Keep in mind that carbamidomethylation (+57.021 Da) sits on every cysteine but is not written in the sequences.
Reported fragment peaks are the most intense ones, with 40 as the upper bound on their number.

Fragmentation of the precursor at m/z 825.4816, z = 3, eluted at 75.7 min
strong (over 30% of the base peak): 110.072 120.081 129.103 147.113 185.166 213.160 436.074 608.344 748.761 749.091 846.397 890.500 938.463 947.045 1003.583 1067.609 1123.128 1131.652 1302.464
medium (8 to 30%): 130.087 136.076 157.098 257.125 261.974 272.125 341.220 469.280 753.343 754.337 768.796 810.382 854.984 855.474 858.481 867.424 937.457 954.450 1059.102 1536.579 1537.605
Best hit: VIQQLLALRPDQQLHIFNSLK
Assignment confidence: high
Elemental formula: C113H188N32O30
Theoretical neutral mass: 2473.4169 Da
Error: +2.4 ppm
Share of listed intensity explained: 62%
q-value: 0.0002
Protein's organism: Danio rerio
Stretches of unproven order: V1-I2, L8-L14, H15-I16, F17-L20
Annotation:
110.072 → H immonium
120.081 → F immonium
129.103 → y1-H2O
130.087 → y1-NH3
147.113 → y1
185.166 → a2
213.160 → b2
257.125 → int. QQ
341.220 → b3
469.280 → b4
608.344 → y5
854.984 → y14 2+
858.481 → y7
890.500 → y15 2+
947.045 → y16 2+
1003.583 → y17 2+
1059.102 → y18-NH3 2+
1067.609 → y18 2+
1123.128 → y19-NH3 2+
1131.652 → y19 2+

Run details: This sample is of Danio rerio origin. Conditions of this sample: material: gastrointestinal tract. Proteins were subjected to digestion with trypsin. Run on Q Exactive HF, fragmented with HCD.